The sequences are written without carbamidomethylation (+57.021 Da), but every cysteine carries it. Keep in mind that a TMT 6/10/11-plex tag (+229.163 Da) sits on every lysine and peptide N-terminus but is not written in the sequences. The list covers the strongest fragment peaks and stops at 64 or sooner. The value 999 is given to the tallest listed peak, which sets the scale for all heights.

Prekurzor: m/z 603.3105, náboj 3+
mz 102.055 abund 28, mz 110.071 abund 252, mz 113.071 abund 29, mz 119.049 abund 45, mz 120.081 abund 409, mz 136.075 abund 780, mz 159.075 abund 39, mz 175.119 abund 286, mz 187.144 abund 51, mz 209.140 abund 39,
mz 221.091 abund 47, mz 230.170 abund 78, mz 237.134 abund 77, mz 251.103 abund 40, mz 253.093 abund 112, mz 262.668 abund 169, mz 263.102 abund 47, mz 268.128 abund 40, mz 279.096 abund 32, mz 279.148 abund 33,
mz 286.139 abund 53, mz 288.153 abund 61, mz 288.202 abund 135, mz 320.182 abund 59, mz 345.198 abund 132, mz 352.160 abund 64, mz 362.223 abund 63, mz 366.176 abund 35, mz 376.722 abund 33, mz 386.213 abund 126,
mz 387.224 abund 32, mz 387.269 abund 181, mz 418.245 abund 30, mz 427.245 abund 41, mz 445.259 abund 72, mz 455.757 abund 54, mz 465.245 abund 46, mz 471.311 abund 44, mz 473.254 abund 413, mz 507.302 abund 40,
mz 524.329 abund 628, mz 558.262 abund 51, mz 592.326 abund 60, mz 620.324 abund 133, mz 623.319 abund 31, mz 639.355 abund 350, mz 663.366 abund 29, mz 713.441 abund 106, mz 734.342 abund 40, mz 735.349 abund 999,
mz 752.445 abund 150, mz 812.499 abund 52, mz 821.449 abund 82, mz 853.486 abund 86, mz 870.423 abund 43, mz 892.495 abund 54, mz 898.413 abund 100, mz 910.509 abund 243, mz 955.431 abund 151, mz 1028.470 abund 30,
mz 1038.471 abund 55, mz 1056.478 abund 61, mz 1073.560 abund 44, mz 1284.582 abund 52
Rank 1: DQFDYGTLDHVIR 0.99
Mods: only the fixed ones
Calculated mass: 1806.9104 Da
Error: -0.4 ppm
From protein: NAD(P) transhydrogenase, mitochondrial (NNT, A0A8V0YP51)
Protein's organism: Gallus gallus
Fragment annotation:
175.12 → y1+
288.20 → y2+
387.27 → y3+
524.33 → y4+
262.67 → y4++
639.36 → y5+
320.18 → y5++
752.45 → y6+
376.72 → y6++
853.49 → y7+
427.25 → y7++
910.51 → y8+
455.76 → y8++
1073.56 → y9+
345.20 → b1+
473.25 → b2+
620.32 → b3+
735.35 → b4+
898.41 → b5+
955.43 → b6+
1056.48 → b7+
1284.58 → b9+
507.30 → y4-NH3+
418.25 → y7-H2O++
892.50 → y8-H2O+
1038.47 → b7-H2O+
445.26 → a2+
592.33 → a3+
159.08 → int. GT
209.14 → int. HV-CO
221.09 → int. YG
237.13 → int. HV
251.10 → int. DY-CO
253.09 → int. DH
263.10 → int. FD
279.10 → int. DY
352.16 → int. DHV
366.18 → int. LDH
465.25 → int. LDHV
110.07 → H immonium
120.08 → F immonium
136.08 → Y immonium
230.17 → cleaved tag
Probably co-isolated: LQLEVLEGHGDGPGR [z=3] - y4+ 386.21, b2+ 471.31, y6+ 558.26, b4+ 713.44, b5+ 812.50

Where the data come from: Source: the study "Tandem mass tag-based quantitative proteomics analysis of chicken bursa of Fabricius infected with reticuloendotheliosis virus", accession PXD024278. Sample: Gallus gallus. The sample: strain: specific-pathogen-free chicken; material: bursa of Fabricius; fraction: 8. Peptides were generated by digestion with trypsin. Fragmentation: HCD; instrument: Q Exactive Plus.